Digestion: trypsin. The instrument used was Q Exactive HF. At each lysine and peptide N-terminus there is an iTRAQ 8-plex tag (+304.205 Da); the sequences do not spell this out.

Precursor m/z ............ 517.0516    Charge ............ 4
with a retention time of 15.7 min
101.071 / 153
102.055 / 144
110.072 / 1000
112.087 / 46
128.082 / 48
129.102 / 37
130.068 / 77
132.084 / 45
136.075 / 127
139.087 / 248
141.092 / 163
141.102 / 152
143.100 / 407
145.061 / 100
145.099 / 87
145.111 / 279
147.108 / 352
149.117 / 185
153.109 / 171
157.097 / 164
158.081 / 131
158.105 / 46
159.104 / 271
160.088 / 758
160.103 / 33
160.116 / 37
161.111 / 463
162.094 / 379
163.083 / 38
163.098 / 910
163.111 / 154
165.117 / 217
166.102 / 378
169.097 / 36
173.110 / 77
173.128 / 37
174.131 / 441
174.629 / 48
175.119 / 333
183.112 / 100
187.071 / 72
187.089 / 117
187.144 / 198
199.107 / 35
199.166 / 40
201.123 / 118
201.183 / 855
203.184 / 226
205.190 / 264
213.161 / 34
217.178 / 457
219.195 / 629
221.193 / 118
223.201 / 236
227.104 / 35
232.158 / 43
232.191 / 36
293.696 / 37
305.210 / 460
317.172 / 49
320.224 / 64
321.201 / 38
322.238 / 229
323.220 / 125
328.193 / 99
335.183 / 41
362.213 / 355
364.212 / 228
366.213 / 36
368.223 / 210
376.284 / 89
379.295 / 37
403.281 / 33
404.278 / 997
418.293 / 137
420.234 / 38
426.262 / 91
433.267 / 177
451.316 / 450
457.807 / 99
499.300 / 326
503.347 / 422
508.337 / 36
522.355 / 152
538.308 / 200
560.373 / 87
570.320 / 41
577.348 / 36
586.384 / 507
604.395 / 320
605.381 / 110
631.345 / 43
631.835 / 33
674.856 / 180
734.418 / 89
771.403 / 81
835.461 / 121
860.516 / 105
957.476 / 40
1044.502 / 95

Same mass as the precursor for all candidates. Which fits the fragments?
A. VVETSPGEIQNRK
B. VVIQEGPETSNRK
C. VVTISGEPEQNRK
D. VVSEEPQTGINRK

VVTISGEPEQNRK (C).

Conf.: secure
Matched peaks: 404.278 b1+ | 586.384 b3-H2O+ | 305.210 tag ion | 451.316 y1+ | 503.347 b2+ | 604.395 b3+ | 538.308 y6++ | 674.856 y9++ | 101.071 Imm-Q | 102.055 Imm-E | 376.284 a1+ | 112.087 Imm-R-NH3 | 631.345 y8++